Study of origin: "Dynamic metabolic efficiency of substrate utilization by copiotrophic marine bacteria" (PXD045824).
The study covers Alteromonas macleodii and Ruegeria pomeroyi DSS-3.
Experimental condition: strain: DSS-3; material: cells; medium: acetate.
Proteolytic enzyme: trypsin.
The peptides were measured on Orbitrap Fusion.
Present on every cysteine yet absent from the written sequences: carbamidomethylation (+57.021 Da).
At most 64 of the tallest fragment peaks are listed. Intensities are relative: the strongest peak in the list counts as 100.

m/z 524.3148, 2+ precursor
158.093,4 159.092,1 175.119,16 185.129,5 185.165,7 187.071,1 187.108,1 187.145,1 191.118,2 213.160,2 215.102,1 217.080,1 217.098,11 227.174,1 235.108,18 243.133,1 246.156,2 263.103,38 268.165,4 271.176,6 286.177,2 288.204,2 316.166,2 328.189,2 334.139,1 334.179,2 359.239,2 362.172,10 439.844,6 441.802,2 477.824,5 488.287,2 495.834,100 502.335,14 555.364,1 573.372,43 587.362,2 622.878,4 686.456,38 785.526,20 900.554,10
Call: FDVLATLLR
Conf.: 99%
Elemental formula: C49H82N12O13
Calculated mass: 1046.6124 Da
Explained intensity: 63%
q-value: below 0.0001
Species: Ruegeria pomeroyi
Stretches of unproven order: T6-L7
Labelled peaks:
158.093,4(y1-NH3) 159.092,1(?) 175.119,16(y1) 185.129,5(int LA) 185.165,7(int VL-CO) 187.071,1(?) 187.108,1(int DV-CO) 187.145,1(?) 191.118,2(?) 213.160,2(int VL) 215.102,1(int DV) 217.080,1(?) 217.098,11(?) 227.174,1(int LL) 235.108,18(a2) 243.133,1(?) 246.156,2(?) 263.103,38(b2) 268.165,4(int LAT-H2O) 271.176,6(y2-NH3) 286.177,2(int LAT) 288.204,2(y2) 316.166,2(?) 328.189,2(int DVL) 334.139,1(?) 334.179,2(a3) 359.239,2(?) 362.172,10(b3) 439.844,6(?) 441.802,2(?) 477.824,5(?) 488.287,2(?) 495.834,100(?) 502.335,14(y4) 555.364,1(y5-H2O) 573.372,43(y5) 587.362,2(?) 622.878,4(?) 686.456,38(y6) 785.526,20(y7) 900.554,10(y8)